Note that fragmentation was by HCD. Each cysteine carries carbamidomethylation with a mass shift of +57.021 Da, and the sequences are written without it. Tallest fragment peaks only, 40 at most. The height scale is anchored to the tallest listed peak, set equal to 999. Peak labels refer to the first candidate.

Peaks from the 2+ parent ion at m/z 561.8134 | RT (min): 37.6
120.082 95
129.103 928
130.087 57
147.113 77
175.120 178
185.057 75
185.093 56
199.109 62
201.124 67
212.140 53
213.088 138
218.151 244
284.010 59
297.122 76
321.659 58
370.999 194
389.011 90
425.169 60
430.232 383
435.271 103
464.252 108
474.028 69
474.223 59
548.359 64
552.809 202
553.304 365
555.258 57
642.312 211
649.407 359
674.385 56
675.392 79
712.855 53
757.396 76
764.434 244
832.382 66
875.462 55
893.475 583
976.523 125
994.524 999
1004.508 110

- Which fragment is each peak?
    175.120 y1
  435.271 y3
  548.359 y4
  649.407 y5
  764.434 y6
  893.475 y7
  994.524 y8
  474.223 b4
  875.462 y7-H2O
  976.523 y8-H2O
  212.140 b2-H2O
  552.809 p-H2O 2+
  553.304 p-NH3 2+
  120.082 immonium F

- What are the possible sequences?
  KTEDTIFLR, firm, 99%

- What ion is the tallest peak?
  The peak at m/z 994.524 comes from y8, that is, the last 8 residues (TEDTIFLR), charge 1+.

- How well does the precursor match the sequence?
  By calculation the m/z is 561.8113, which means an error of +3.7 ppm.

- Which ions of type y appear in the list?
  y1, y3, y4, y5, y6, y7 and y8.

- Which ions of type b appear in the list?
  b4.